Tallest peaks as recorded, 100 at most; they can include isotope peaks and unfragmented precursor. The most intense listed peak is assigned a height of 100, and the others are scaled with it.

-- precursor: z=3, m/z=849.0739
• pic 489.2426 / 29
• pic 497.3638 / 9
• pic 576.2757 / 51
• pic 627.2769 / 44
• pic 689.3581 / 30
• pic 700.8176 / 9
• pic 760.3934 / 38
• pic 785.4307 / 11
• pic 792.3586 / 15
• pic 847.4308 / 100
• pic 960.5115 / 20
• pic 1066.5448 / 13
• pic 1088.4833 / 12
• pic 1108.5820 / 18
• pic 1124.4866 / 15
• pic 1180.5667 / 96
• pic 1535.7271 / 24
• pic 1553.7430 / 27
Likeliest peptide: NAPNMVDIHSTEEFLSALSGAGER [probable]
Chemical formula: C107H169N31O39S
Explained intensity: 74%
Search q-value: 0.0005
Neutral mass: 2544.200 Da
Annotated peaks:
847.4308  y9
1180.5667  y22 2+
576.2757  y6
760.3934  y8
689.3581  y7
489.2426  y5
1553.7430  y15
1535.7271  y15-H2O
960.5115  y10

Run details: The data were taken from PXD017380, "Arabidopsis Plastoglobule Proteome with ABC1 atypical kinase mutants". The sample was obtained from Arabidopsis thaliana. Recorded for this sample: strain: Col-0; time: 2.5 weeks growth; medium: soil, 16 hour photoperiod. Proteins were proteolysed with trypsin. Instrument for these spectra: Q Exactive.